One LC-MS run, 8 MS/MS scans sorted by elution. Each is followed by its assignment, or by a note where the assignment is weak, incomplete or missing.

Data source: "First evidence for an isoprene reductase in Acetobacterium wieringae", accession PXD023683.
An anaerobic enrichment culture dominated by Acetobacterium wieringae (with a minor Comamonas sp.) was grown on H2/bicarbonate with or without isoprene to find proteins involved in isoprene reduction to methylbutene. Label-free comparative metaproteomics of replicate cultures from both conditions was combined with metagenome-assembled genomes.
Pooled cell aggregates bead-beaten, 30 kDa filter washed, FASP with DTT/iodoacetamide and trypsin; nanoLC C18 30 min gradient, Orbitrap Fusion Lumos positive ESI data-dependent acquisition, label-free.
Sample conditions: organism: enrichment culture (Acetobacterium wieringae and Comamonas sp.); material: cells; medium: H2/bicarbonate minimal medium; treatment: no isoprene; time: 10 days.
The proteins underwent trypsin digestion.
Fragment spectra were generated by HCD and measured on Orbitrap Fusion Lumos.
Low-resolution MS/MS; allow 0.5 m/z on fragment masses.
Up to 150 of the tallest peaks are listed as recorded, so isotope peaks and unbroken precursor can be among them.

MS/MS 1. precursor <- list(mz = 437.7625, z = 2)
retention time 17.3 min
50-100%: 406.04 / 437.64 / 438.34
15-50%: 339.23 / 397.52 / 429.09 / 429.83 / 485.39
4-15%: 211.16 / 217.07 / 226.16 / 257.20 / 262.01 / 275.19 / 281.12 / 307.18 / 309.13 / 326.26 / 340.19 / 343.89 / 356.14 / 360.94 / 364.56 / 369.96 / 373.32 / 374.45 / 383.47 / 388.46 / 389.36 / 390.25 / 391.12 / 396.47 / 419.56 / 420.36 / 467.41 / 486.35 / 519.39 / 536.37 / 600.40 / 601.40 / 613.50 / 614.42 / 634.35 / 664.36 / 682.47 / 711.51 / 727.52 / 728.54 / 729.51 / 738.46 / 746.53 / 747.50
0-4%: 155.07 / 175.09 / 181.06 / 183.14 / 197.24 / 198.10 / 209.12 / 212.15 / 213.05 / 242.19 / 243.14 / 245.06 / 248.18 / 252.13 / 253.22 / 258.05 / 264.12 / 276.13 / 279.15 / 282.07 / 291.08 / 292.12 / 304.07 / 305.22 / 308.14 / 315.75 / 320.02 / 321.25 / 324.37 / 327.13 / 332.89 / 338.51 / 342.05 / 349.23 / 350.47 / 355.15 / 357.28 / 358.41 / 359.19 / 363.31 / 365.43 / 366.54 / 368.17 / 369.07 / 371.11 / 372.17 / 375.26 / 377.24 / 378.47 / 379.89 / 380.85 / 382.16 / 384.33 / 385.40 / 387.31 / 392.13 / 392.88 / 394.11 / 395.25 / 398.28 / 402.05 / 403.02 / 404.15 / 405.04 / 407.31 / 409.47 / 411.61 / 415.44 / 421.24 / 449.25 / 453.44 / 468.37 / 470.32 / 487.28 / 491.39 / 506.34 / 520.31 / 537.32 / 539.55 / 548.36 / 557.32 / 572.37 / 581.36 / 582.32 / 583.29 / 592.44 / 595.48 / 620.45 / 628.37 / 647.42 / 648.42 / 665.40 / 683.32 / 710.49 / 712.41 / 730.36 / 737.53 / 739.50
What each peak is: y(2) = 275.19; y(3) = 388.46; y(4) = 485.39; y(5) = 613.50; y(6) = 727.52; b(2) = 262.01; b(3) = 390.25; b(5) = 600.40; b(6) = 728.54; y(2)-18 = 257.20; prec-18^2 = 429.09; y(3) isotope = 389.36; y(4) isotope = 486.35; b(5) isotope = 601.40; y(5) isotope = 614.42; b(6) isotope = 729.51
Peptide call: M[Oxidation]NKPLKK
Probability: 0.85
PTMs: oxidation on M1
Precursor error: -0.2 ppm
Explained intensity: 20%
Bond coverage: 6 of 6
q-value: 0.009
Precursor neutral mass: 873.510 Da

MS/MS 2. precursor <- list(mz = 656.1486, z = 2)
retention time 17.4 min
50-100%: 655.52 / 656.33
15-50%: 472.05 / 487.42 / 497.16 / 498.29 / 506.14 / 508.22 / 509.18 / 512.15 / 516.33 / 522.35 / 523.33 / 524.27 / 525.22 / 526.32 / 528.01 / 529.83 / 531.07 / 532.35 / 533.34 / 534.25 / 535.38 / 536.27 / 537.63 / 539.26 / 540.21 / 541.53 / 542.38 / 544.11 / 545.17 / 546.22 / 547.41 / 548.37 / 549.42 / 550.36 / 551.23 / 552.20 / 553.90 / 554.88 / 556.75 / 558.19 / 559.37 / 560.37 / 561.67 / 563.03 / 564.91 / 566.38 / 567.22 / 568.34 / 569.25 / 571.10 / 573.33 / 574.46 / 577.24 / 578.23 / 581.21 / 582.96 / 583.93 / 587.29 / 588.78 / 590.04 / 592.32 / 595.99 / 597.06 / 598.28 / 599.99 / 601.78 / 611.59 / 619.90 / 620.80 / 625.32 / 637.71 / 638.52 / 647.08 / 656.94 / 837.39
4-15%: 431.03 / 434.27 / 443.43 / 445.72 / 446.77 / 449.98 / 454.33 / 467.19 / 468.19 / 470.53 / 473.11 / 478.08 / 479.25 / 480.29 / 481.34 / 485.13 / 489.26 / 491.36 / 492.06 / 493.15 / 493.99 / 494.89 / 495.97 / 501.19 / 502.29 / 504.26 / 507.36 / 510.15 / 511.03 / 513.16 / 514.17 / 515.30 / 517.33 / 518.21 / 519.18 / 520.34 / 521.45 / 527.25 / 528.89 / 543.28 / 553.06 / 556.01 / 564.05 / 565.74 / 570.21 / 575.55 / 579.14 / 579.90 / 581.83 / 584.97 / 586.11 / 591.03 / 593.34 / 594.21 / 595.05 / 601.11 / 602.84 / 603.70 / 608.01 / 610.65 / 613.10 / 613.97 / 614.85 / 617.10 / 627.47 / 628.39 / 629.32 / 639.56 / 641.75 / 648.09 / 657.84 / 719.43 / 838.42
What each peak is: -
Peptide call: not identified
Precursor neutral mass: 1310.283 Da

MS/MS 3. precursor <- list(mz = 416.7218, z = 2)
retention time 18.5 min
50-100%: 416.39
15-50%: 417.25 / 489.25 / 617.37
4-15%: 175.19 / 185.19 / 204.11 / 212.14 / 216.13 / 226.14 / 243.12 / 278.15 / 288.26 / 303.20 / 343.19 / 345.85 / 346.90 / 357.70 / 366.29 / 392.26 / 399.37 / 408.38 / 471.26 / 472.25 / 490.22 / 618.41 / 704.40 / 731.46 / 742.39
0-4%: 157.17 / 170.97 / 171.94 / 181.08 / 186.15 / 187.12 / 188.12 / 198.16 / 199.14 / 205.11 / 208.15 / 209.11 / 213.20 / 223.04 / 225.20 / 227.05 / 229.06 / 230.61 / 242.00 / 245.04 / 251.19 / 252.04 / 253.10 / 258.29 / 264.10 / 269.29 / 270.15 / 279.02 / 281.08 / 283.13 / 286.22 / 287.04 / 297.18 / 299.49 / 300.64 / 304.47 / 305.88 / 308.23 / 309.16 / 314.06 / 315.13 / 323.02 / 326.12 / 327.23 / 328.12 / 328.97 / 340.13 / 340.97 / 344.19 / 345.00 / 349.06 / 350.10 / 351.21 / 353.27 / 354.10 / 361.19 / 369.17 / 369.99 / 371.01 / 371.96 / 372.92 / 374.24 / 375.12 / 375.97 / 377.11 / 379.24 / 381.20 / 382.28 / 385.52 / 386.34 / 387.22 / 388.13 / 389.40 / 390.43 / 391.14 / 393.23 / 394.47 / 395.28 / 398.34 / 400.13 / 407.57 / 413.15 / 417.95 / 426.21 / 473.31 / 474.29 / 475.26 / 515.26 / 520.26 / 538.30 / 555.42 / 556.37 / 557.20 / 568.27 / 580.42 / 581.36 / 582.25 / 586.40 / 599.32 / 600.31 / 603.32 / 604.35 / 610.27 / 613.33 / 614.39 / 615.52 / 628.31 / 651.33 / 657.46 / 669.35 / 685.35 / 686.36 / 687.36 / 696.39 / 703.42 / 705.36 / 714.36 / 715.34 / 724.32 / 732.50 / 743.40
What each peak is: y(2) = 278.15; y(3) = 392.26; y(4) = 489.25; y(5) = 617.37; y(6) = 731.46; y(6)^2 = 366.29; b(2) = 216.13; b(6) = 686.36; y(6)-17 = 714.36; b(2)-18 = 198.16; b(2)-17 = 199.14; b(3)-17 = 327.23; a(2) = 188.12; y(3) isotope = 393.23; y(4) isotope = 490.22; y(5) isotope = 618.41; b(6) isotope = 687.36; y(6)-17 isotope = 715.34; y(6) isotope = 732.50
Peptide call: TNKPNMK
Probability: 0.95
PTMs: none
Precursor error: +2.1 ppm
Explained intensity: 23%
Bond coverage: 6 of 6
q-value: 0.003
Precursor neutral mass: 831.429 Da

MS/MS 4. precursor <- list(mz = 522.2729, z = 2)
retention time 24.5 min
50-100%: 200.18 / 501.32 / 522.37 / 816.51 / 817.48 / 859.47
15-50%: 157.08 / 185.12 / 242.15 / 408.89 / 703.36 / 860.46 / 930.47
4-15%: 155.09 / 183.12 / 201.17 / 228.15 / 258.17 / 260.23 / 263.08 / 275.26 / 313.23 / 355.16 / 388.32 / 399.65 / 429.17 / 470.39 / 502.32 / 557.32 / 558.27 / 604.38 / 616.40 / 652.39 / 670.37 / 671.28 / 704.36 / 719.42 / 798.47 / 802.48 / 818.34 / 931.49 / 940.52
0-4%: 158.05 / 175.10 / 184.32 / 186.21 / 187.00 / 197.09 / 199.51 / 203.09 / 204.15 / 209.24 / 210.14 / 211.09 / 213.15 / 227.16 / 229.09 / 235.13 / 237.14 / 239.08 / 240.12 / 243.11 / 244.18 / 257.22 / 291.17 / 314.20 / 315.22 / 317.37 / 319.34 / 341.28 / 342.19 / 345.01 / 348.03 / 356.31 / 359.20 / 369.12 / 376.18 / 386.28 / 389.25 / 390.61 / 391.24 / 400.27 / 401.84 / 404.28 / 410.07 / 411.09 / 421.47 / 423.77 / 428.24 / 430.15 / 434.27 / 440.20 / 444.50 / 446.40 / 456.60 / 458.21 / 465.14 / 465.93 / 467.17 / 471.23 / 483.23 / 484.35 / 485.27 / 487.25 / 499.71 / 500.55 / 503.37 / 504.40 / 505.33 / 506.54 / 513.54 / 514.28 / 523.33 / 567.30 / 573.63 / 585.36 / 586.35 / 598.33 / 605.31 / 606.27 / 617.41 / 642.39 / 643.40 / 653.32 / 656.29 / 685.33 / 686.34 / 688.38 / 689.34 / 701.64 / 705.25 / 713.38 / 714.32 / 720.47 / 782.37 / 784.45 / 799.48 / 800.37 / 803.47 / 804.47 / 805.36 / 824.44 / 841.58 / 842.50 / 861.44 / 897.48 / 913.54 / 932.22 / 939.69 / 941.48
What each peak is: y(2) = 275.26; y(4) = 501.32; y(5) = 616.40; y(6) = 703.36; y(7) = 802.48; y(8) = 859.47; y(9) = 930.47; b(2) = 185.12; b(3) = 242.15; b(4) = 341.28; y(2)-18 = 257.22; y(2)-17 = 258.17; y(4)-17 = 484.35; y(8)-17 = 842.50; a(2) = 157.08; a(4) = 313.23; a(5) = 400.27; y(4)-17 isotope = 485.27; y(4) isotope = 502.32; y(5) isotope = 617.41; y(6) isotope = 704.36; y(7) isotope = 803.47; y(8) isotope = 860.46; y(9) isotope = 931.49
Peptide call: LAGVSDPEQK
Probability: 0.95
PTMs: none
Precursor error: +1.7 ppm
Explained intensity: 34%
Bond coverage: 7 of 9
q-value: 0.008
Precursor neutral mass: 1042.531 Da

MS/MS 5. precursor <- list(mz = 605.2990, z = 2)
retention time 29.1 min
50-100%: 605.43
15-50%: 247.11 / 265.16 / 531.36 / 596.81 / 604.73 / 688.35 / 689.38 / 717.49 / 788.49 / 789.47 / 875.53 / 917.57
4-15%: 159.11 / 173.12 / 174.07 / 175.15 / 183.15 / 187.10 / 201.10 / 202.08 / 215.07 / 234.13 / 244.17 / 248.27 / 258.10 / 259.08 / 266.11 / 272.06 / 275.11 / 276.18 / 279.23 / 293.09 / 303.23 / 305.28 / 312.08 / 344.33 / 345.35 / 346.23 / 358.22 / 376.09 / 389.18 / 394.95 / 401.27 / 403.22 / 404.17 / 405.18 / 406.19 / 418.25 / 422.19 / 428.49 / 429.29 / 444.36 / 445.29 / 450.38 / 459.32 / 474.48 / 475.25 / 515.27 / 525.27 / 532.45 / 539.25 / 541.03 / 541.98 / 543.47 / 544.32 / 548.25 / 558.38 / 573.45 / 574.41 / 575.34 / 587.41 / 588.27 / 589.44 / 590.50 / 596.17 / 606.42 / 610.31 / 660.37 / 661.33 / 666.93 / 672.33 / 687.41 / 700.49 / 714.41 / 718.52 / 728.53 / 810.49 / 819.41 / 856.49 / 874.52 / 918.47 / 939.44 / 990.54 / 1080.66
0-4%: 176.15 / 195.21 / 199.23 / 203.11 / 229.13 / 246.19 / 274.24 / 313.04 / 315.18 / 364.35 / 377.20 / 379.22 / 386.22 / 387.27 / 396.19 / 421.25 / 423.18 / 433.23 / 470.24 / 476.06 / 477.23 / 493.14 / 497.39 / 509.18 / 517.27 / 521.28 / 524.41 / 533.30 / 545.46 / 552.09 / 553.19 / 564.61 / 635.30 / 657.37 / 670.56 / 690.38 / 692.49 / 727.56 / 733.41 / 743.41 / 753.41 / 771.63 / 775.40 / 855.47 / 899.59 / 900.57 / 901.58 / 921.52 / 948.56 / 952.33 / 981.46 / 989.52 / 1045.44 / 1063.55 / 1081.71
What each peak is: y(2) = 303.23; y(3) = 418.25; y(4) = 531.36; y(5) = 717.49; y(6) = 788.49; y(7) = 917.57; y(8) = 1080.66; b(2) = 293.09; b(3) = 422.19; b(4) = 493.14; y(3)-17 = 401.27; y(7)-18 = 899.59; b(2)-18 = 275.11; b(3)-18 = 404.17; b(4)-18 = 475.25; b(5)-18 = 661.33; b(6)-17 = 775.40; b(8)-18 = 1045.44; a(2) = 265.16; prec-18^2 = 596.17; imm. W = 159.11; y(4) isotope = 532.45; y(5) isotope = 718.52; y(6) isotope = 789.47; y(7) isotope = 918.47; y(8) isotope = 1081.71
Peptide call: EYEAWLDRK
Probability: 0.99
PTMs: none
Precursor error: +0.7 ppm
Explained intensity: 30%
Bond coverage: 7 of 8
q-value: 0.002
Precursor neutral mass: 1208.583 Da

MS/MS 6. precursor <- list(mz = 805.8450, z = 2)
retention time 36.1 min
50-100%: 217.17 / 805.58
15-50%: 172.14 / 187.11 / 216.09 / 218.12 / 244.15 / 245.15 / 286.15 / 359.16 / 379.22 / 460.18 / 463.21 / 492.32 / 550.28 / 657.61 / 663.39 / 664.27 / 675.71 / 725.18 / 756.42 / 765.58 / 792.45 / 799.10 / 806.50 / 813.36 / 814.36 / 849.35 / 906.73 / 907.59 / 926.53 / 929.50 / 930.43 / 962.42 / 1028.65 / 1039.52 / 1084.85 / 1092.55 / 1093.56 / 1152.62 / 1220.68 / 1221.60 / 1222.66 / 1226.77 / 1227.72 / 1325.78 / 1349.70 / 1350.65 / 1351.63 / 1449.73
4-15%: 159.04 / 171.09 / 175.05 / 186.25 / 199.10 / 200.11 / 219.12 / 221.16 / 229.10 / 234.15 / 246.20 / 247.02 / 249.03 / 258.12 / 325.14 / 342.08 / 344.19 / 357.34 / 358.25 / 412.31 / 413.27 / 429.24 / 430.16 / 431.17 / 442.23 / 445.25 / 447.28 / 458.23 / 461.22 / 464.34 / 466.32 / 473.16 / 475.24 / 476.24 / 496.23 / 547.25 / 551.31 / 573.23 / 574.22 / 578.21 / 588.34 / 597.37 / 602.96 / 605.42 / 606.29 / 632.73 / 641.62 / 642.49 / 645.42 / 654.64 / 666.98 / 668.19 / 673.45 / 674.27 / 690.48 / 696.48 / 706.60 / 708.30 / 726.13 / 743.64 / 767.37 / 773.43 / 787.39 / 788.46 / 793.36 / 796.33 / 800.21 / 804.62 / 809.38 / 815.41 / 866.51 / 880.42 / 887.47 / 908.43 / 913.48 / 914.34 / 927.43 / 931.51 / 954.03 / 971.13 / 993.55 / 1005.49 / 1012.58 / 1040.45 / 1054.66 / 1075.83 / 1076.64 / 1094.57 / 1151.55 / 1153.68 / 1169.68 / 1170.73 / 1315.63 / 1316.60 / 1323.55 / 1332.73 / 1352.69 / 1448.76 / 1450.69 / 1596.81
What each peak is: -
Peptide call: no peptide assigned
Precursor neutral mass: 1609.675 Da

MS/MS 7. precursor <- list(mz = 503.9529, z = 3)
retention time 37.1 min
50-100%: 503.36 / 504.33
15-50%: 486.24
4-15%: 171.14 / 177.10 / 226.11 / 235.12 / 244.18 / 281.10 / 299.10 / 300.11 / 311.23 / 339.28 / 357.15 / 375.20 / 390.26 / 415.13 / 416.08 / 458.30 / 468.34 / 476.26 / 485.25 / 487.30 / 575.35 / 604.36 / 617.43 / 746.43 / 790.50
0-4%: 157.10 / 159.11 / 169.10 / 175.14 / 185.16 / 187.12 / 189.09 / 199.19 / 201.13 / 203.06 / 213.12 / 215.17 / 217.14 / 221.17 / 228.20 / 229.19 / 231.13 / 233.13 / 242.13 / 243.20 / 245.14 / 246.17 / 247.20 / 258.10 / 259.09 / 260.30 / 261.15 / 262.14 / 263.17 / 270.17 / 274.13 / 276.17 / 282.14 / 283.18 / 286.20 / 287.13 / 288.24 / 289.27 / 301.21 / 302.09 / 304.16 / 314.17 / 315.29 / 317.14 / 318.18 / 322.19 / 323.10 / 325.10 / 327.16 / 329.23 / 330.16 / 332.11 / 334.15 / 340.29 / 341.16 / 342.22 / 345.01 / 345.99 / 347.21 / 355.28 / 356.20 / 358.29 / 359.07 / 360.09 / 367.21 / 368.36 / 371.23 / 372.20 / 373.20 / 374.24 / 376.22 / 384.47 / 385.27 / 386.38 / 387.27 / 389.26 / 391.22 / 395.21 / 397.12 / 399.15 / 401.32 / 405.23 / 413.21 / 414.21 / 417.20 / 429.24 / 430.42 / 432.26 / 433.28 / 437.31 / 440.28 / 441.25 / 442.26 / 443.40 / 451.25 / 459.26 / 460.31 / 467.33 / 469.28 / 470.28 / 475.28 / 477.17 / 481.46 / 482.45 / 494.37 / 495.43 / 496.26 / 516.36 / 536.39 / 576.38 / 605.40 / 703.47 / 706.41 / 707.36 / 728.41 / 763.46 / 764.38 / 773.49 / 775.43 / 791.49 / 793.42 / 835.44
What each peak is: -
Peptide call: no peptide assigned
Precursor neutral mass: 1508.837 Da

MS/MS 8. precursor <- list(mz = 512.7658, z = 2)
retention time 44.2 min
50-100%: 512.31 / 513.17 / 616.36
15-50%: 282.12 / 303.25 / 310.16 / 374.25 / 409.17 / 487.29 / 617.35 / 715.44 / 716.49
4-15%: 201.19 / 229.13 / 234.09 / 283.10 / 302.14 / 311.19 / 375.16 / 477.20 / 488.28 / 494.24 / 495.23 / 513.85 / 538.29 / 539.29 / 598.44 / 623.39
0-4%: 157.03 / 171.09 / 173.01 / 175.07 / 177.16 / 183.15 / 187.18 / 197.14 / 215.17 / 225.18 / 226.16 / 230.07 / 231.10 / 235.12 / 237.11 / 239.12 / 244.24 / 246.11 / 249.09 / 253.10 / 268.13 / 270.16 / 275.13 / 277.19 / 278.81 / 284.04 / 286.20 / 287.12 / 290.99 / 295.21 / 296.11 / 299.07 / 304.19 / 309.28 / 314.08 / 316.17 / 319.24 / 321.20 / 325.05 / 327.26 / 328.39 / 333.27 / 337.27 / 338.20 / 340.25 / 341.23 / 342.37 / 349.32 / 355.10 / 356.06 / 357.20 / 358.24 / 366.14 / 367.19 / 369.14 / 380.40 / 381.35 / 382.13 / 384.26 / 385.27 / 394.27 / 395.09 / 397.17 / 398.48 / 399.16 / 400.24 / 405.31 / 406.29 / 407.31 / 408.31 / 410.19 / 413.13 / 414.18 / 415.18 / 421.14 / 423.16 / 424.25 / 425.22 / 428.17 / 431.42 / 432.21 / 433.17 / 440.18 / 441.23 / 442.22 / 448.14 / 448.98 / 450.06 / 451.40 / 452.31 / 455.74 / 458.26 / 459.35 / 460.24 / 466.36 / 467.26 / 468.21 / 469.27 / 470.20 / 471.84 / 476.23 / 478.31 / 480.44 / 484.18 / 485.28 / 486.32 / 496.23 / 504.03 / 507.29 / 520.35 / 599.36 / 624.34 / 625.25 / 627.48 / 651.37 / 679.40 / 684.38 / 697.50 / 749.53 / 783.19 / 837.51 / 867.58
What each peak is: y(2) = 303.25; y(3) = 374.25; y(4) = 487.29; y(5) = 616.36; b(3) = 409.17; b(4) = 538.29; b(5) = 651.37; y(5)-18 = 598.44; a(5) = 623.39; y(3) isotope = 375.16; b(3) isotope = 410.19; y(4) isotope = 488.28; b(4) isotope = 539.29; y(5) isotope = 617.35
Peptide call: RDHELAQR
Probability: 0.30
Precursor neutral mass: 1023.517 Da